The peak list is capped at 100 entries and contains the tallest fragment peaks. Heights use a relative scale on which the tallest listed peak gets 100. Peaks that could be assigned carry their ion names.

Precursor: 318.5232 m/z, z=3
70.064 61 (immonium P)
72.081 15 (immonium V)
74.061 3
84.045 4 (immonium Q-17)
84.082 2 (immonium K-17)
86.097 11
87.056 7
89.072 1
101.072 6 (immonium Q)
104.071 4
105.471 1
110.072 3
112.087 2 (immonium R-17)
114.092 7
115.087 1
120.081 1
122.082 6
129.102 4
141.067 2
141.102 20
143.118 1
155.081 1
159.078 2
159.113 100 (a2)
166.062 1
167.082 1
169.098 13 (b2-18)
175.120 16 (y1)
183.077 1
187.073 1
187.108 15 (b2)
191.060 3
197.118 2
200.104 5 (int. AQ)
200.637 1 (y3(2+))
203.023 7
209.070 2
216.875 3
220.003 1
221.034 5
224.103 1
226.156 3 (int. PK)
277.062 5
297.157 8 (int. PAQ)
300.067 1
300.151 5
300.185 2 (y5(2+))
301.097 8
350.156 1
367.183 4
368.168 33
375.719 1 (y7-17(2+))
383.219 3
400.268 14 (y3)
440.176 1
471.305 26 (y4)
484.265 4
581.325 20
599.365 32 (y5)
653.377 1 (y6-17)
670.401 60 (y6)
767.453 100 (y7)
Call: SVPAQAPKR [high, 99%]
Chemical formula: C41H72N14O12 | Calculated monoisotopic mass: 952.5454 Da | Explained intensity: 72% | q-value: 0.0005 | Protein: Large ribosomal subunit protein eL29 (RPL29, P47914) | Residues: 142-150 | Precursor neutral mass: 952.548 Da | Stretches of unproven order: S1-V2, P7-K8

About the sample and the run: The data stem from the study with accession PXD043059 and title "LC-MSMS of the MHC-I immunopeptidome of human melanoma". The sample under study is from Homo sapiens. Enzyme: none (no digestion step). Instrument of acquisition: orbitrap.